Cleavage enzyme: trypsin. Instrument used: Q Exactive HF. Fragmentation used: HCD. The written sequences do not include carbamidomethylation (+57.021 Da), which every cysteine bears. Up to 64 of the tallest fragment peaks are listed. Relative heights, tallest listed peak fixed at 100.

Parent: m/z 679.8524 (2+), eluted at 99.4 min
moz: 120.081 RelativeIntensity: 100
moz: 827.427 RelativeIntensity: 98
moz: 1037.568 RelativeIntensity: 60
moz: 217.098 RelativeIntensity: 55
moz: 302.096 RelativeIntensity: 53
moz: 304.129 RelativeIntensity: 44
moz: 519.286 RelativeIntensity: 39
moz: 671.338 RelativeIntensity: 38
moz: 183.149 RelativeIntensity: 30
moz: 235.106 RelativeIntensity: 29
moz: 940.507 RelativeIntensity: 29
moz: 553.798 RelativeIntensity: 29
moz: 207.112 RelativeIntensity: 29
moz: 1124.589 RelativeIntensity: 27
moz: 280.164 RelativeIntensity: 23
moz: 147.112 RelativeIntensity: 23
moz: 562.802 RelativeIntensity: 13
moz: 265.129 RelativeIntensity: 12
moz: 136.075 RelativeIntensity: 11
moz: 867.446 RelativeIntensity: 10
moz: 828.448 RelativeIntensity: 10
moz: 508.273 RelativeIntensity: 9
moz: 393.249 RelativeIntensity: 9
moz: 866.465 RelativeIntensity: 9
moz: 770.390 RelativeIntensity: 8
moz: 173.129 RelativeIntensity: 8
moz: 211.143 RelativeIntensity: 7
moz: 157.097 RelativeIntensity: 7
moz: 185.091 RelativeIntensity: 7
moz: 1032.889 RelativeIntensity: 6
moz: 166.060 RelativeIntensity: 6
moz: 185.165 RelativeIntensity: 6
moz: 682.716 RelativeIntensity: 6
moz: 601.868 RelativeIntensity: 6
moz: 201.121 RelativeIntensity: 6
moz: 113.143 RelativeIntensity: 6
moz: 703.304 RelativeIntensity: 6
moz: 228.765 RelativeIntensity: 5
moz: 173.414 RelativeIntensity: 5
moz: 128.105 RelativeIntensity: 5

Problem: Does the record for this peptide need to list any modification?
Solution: Modifications to report: none.

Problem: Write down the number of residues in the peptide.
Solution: It contains 12 residues.

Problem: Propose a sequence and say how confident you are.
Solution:
#1 FSSPLGVYDFVK - 99%

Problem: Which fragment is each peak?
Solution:
- imm(F), 120.08
- y7+, 827.43
- y9+, 1037.57
- b2-H2O+, 217.10
- b3-H2O+, 304.13
- y9++, 519.29
- y5+, 671.34
- internal PL-CO, 183.15
- b2+, 235.11
- y8+, 940.51
- y10-H2O++, 553.80
- a2+, 207.11
- y10+, 1124.59
- y1+, 147.11
- y10++, 562.80
- imm(Y), 136.08
- y4+, 508.27
- y3+, 393.25
- internal PL, 211.14
- internal GV, 157.10
- internal SP, 185.09

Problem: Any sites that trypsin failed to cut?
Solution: Missed sites: 0.

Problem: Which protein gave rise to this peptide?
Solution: Histidinol dehydrogenase (hisD, A0A3Q8D0T6, Liquorilactobacillus nagelii), residues 373 to 384; it is shared, with other genes numbering 1.

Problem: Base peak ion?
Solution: The ion imm(F) gives the peak at m/z 120.081; it corresponds to the immonium ion of phenylalanine.

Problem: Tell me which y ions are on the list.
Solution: y1, y3, y4, y5, y7, y8, y9 and y10.